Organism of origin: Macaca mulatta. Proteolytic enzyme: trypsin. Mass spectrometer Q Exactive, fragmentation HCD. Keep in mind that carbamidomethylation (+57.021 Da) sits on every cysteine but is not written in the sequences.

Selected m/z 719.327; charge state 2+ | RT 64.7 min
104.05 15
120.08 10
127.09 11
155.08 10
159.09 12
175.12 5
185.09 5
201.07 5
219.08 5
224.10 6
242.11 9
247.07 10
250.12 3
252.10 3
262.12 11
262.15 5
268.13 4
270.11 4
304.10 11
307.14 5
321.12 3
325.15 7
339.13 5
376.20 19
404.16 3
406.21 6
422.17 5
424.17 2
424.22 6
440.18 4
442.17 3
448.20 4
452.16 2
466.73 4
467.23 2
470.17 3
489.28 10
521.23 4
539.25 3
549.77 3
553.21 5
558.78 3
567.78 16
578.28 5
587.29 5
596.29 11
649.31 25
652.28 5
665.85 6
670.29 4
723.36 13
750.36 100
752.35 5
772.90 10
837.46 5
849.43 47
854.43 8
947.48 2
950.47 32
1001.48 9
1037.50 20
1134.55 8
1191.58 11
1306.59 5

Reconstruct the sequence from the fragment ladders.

From precursor m/z 719.327 and charge 2+, the neutral mass comes to 1436.639 Da.

y ions, from the C-terminus, starting at water plus a proton (19.018):
y1 175.12: +156.10 = R
y2 262.15: +87.03 = S
y3 376.20: +114.05 = N
y4 489.28: +113.08 = L/I
y5 649.31: +160.03 = C(+57.02)
y6 750.36: +101.05 = T
y7 849.43: +99.07 = V
y8 950.47: +101.04 = T
y9 1037.50: +87.03 = S
y10 1134.55: +97.05 = P
y11 1191.58: +57.03 = G
From the end of the y ladder to the whole peptide (MH+): 246.07 = tentatively D + M, order unknown

The b ions, taken from the N-terminus, build up from a proton (1.007):
b2 247.07: +246.06 = tentatively D + M, order unknown
b3 304.10: +57.03 = G

Together the steps give [246.06]GPSTVTCLNSR, with each open stretch written as its mass. L = Leu or Ile.

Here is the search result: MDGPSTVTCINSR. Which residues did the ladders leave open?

The gap of 246.06 is MD, calculated 246.067.
Its calculated mass is 1436.639 Da, and the precursor gives 1436.639.

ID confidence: near certain
Peak identities:
- M immonium, 104.05
- internal GP-CO, 127.09
- internal GP, 155.08
- y1, 175.12
- internal PS, 185.09
- a2, 219.08
- internal GPS-H2O, 224.10
- internal GPS, 242.11
- b2, 247.07
- y2, 262.15
- internal DGP, 270.11
- b3, 304.10
- y3, 376.20
- y8-H2O²⁺, 466.73
- y8-NH3²⁺, 467.23
- b5-H2O, 470.17
- y4, 489.28
- y10-H2O²⁺, 558.78
- y10²⁺, 567.78
- y11-H2O²⁺, 587.29
- y11²⁺, 596.29
- y5, 649.31
- b7-H2O, 670.29
- y6, 750.36
- y7, 849.43
- y8, 950.47
- y9, 1037.50
- y10, 1134.55
- y11, 1191.58